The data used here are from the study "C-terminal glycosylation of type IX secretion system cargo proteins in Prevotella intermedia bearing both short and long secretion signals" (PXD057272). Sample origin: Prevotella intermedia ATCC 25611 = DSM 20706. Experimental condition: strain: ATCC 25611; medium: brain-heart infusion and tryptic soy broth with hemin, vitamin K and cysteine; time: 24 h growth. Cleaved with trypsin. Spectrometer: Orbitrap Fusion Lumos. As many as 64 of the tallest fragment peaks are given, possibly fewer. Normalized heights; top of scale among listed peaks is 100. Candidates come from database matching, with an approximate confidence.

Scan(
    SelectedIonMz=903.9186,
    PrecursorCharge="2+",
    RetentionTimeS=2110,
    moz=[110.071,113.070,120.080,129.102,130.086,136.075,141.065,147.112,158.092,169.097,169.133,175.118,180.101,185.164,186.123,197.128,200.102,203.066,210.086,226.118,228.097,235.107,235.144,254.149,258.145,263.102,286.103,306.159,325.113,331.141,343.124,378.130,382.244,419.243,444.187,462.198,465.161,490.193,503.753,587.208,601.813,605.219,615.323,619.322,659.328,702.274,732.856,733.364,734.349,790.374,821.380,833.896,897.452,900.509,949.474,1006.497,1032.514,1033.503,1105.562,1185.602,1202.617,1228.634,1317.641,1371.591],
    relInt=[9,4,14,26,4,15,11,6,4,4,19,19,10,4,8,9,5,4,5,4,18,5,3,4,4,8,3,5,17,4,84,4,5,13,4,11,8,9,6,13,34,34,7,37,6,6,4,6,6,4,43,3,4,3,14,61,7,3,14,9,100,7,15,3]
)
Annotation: 175.118 [y1 +R], 306.159 [y2 +M], 419.243 [y3 +I], 619.322 [y5 +AE], 734.349 [y6 +D], 821.380 [y7 +S], 949.474 [y8 +K], 1006.497 [y9 +G], 503.753 [y9²⁺], 1105.562 [y10 +V], 1202.617 [y11 +P], 601.813 [y11²⁺], 1317.641 [y12 +D], 659.328 [y12²⁺], 732.856 [y13²⁺ +F], 790.374 [y14²⁺ +D], 833.896 [y15²⁺ +S], 141.065 [b2 +(+26)-GG], 228.097 [b3 +S], 343.124 [b4 +D], 490.193 [b5 +F], 605.219 [b6 +D], 702.274 [b7 +P], 158.092 [y1-NH3], 210.086 [b3-H2O], 325.113 [b4-H2O], 587.208 [b6-H2O], 113.070 [a2], 200.102 [a3], 462.198 [a5], 169.133 [internal PV-CO], 186.123 [internal GK], 197.128 [internal PV], 203.066 [internal SD], 235.107 [internal DF-CO], 254.149 [internal PVG], 263.102 [internal DF], 378.130 [internal DFD], 382.244 [internal PVGK], 465.161 [internal SDFD], 120.080 [immonium F], 733.364 [y13²⁺ iso1]
Leading candidate: (+26)-GGSDFDPVGKSDAEIMR
Conf.: very likely
Modifications: an acetaldehyde adduct on the N-terminus | Matched intensity: 83% | Bonds covered: 14 of 16 | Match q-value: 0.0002 | Observed mass: 1805.823 Da | Residues the ladder does not order: G1-G2, A13-E14